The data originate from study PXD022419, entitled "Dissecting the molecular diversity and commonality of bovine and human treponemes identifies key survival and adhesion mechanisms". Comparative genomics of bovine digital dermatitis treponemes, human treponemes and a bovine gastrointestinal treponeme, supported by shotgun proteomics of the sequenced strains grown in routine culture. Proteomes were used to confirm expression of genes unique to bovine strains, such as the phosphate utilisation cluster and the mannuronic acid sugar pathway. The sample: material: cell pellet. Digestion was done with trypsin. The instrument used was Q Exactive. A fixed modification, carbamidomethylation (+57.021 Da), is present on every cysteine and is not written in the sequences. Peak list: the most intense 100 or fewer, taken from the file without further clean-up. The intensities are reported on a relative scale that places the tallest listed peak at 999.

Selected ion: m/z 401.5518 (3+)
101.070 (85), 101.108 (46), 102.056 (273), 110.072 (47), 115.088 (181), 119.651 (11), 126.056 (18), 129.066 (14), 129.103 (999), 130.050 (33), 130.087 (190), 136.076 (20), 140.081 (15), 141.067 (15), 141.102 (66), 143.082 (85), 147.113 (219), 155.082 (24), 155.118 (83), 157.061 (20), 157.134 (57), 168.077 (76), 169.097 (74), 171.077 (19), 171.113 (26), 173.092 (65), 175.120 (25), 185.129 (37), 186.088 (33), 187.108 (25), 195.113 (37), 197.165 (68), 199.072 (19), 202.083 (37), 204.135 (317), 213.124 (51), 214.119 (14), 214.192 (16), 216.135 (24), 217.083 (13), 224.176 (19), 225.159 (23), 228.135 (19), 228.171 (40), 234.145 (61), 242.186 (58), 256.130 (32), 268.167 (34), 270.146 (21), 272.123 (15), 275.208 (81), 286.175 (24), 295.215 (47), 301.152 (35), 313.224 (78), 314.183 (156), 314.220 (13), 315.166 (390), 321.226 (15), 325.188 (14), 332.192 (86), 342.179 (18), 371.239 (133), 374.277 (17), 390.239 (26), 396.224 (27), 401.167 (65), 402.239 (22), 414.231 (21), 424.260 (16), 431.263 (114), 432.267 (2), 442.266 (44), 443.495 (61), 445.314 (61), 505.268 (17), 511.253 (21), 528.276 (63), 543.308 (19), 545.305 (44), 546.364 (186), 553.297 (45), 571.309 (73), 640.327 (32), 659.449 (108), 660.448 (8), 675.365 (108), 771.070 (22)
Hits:
1) KLAEESNVQGK (confidence 99%)
Elemental formula: C50H87N15O19 | Theoretical neutral mass: 1201.6303 Da | Error: +2.7 ppm | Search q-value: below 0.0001 | Measured neutral mass: 1201.634 Da | Order not shown by the fragments: K1-L2
Ions assigned:
101.070 → immonium Q
101.108 → a1
102.056 → immonium E
129.103 → y1-H2O
130.087 → y1-NH3
147.113 → y1
187.108 → y2-NH3
204.135 → y2
213.124 → b4-NH3^2
214.192 → a2
216.135 → y4^2
224.176 → b2-H2O
225.159 → b2-NH3
242.186 → b2
295.215 → b3-H2O
301.152 → internal SNV
313.224 → b3
314.183 → y3-H2O
315.166 → y3-NH3
332.192 → y3
342.179 → internal NVQ
414.231 → y4-NH3
424.260 → b4-H2O
431.263 → y4
432.267 → y4 13C
442.266 → b4
528.276 → y5-NH3
545.305 → y5
553.297 → b5-H2O
571.309 → b5
640.327 → b6-H2O